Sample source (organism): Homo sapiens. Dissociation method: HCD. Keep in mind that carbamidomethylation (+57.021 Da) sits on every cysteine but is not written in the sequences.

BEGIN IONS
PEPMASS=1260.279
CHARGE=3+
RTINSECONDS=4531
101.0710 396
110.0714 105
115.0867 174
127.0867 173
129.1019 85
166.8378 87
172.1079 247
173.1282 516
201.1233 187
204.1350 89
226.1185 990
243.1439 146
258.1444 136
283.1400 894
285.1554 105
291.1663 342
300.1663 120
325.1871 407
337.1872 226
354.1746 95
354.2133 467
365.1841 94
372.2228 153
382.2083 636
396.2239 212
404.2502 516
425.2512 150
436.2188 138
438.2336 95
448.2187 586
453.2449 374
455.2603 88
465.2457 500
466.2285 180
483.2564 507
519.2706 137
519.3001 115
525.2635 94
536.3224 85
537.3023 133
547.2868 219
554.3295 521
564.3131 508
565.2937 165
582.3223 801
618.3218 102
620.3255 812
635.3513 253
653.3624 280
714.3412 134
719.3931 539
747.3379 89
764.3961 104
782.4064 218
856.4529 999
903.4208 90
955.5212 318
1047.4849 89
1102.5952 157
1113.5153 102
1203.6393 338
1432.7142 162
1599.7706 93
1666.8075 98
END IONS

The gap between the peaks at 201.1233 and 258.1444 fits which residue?
The gap equals 57.0211 and corresponds to glycine (G), which has a residue mass of 57.0215.

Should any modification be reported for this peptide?
No.

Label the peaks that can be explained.
204.14 is y2+ +GK; 291.17 is y3+ +S; 404.25 is y4+ +L; 620.33 is y6+ +TD; 719.39 is y7+ +V; 856.45 is y8+ +H; 955.52 is y9+ +V; 1102.60 is y10+ +F; 1203.64 is y11+ +T; 1432.71 is y13+ +ND; 1666.81 is y15+ +SF; 201.12 is b2+ +SL; 258.14 is b3+ +G; 483.26 is b5+ +PQ; 582.32 is b6+ +V; 653.36 is b7+ +A; 782.41 is b8+ +E; 129.10 is y1-H2O+; 337.19 is b4-H2O+; 465.25 is b5-H2O+; 466.23 is b5-NH3+; 564.31 is b6-H2O+; 565.29 is b6-NH3+; 635.35 is b7-H2O+; 764.40 is b8-H2O+; 173.13 is a2+; 455.26 is a5+; 554.33 is a6+; 226.12 is int. PQ; 283.14 is int. GPQ; 325.19 is int. PQV; 382.21 is int. GPQV; 396.22 is int. LGPQ; 525.26 is int. PQVAE; 101.07 is Q immonium; 110.07 is H immonium

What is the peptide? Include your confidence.
SLGPQVAEGENVFGVCHIFASFNDTFVHVTDLSGK (firm, 99%)